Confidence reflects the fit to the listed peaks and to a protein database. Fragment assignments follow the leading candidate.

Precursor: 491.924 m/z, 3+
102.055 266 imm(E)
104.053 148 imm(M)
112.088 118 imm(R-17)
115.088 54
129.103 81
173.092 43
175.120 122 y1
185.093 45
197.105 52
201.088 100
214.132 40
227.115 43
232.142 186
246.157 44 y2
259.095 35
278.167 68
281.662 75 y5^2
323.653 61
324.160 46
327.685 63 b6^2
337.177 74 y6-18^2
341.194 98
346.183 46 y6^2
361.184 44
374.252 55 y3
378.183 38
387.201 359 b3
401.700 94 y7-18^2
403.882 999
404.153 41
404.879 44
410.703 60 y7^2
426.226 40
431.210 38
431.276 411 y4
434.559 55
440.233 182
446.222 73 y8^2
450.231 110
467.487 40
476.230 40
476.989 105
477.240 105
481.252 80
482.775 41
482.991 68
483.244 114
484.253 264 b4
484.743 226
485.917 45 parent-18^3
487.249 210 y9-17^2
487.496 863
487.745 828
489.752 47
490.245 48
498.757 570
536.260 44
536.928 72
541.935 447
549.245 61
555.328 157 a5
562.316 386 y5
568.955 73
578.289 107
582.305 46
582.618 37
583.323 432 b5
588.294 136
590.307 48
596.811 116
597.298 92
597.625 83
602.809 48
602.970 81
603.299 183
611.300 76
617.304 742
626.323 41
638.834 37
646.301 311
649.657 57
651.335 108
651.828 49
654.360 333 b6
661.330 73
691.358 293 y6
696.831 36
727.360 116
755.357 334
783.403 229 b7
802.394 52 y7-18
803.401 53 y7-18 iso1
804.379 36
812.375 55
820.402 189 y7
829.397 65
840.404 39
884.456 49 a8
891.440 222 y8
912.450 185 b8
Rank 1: RTEPVAEEMGKAR
P(correct): 99%
Other contenders: n/a
Modified residues: none | Formula: C60H104N20O21S | Intensity explained: 35% | Bond coverage: 10 of 12 | Protein match: Dihydrolipoyl dehydrogenase (DEACI_0206, A0A8S0Y4F7) | Residues: 174-186 | Neutral mass: 1472.750 Da

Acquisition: Taxonomy: Acididesulfobacillus acetoxydans. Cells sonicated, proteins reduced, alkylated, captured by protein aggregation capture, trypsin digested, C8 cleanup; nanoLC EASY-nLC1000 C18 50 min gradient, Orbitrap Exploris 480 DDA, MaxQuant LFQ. Protein digestion was performed with trypsin. Which instrument and fragmentation? Orbitrap Exploris 480 and HCD.